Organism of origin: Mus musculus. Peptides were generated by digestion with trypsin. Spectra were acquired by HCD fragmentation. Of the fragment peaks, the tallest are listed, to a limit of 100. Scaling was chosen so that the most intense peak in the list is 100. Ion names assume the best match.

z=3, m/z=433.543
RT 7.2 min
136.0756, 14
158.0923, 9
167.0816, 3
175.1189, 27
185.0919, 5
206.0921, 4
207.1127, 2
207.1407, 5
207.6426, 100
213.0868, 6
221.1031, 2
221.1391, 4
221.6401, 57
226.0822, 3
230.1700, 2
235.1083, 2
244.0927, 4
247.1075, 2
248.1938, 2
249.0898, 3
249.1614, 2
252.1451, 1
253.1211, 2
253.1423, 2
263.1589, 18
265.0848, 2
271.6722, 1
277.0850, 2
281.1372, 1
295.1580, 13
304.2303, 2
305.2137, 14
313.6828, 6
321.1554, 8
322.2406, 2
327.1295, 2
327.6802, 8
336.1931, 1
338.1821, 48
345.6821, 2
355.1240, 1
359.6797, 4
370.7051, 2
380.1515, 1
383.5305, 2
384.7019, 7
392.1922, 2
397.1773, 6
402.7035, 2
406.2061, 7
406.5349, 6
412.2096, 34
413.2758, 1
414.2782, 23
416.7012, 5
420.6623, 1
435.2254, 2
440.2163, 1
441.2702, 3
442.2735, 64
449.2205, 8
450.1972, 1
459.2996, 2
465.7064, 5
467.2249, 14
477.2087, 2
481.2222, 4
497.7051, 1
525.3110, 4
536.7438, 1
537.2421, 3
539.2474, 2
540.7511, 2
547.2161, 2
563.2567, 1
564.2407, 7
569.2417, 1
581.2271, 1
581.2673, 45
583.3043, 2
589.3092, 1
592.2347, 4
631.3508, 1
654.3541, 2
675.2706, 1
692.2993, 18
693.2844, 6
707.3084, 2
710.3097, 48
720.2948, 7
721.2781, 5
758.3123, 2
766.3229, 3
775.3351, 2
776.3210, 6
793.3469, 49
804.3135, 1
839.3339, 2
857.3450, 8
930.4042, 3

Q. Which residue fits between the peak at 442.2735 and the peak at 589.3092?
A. The distance between the peaks is 147.0357, which fits the residue mass of methionine (M) with oxidation, 147.0354.

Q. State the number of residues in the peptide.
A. A total of 7 residues.

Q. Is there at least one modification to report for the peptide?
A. Yes. Modification entry: a TMTpro tag on the N-terminus and oxidation on M2.

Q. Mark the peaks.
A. 175.1189 -> y1, 338.1821 -> y2, 467.2249 -> y3, 581.2673 -> y4, 710.3097 -> y5, 857.3450 -> y6, 442.2735 -> b1, 221.6401 -> b1++, 589.3092 -> b2, 295.1580 -> b2++, 359.6797 -> b3++, 416.7012 -> b4++, 481.2222 -> b5++, 158.0923 -> y1-NH3, 321.1554 -> y2-NH3, 450.1972 -> y3-NH3, 563.2567 -> y4-H2O, 564.2407 -> y4-NH3, 692.2993 -> y5-H2O, 693.2844 -> y5-NH3, 793.3469 -> y6-CH4SO, 839.3339 -> y6-H2O, 420.6623 -> y6-NH3++, 525.3110 -> b2-CH4SO, 654.3541 -> b3-CH4SO, 414.2782 -> a1, 412.2096 -> prec-CH4SO+++, 226.0822 -> internal EN-H2O, 244.0927 -> internal EN, 249.0898 -> internal M(ox)E-CO, 277.0850 -> internal M(ox)E, 136.0756 -> imm(Y), 305.2137 -> cleaved tag

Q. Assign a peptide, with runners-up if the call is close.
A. (tmtpro)-HM(ox)ENEYR
Posterior probability: 99%
Other candidates: -

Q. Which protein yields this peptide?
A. Nitric oxide synthase 1 (Nos1, Q9Z0J4), residues 661 to 667.

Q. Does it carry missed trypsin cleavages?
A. None.